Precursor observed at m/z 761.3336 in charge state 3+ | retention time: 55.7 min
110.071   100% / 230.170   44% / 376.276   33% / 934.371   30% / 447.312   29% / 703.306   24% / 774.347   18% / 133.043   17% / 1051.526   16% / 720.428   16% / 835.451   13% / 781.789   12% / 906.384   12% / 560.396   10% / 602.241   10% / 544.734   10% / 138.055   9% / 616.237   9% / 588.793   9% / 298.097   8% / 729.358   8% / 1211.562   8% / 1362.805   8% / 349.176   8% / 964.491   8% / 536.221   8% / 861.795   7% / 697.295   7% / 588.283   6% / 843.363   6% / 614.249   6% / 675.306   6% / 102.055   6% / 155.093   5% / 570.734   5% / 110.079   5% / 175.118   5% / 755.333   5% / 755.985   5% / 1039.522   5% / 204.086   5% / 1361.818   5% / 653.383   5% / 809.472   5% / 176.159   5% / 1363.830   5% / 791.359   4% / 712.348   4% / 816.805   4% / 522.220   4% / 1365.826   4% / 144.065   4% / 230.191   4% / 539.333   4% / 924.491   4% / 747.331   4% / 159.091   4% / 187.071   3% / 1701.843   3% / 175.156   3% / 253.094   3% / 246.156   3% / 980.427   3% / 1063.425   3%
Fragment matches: 110.071 imm(H), 230.170 tag ion, 376.276 y1+, 934.371 b6+, 447.312 y2+, 703.306 b4+, 774.347 b5+, 133.043 imm(C(cam)), 1051.526 y7+, 720.428 y4+, 835.451 y5+, 781.789 b11++, 906.384 a6+, 560.396 y3+, 616.237 b8++, 298.097 internal-C(cam)H, 1211.562 y8+, 964.491 y6+, 536.221 b7++, 861.795 b12++, 588.283 b3+, 102.055 imm(E), 755.333 precursor-H2O+++, 187.071 internal-N(deam)A
Sequence: (tmt)-NEDN(deam)AC(cam)HC(cam)SEDC(cam)LAK(tmt)
Confidence: confident
Chemical formula: C84[13C]8H146N24[15N]2O35S3
Calculated mass: 2280.9815 Da
Precursor mass error: -1.1 ppm
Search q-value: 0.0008
Residues whose order the peaks leave open: N1-D3

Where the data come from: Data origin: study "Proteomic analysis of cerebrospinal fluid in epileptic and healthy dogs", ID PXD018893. The material is from Canis lupus familiaris. Sample details: material: cerebrospinal fluid. enzyme=trypsin. Analysis was carried out on Q Exactive Plus.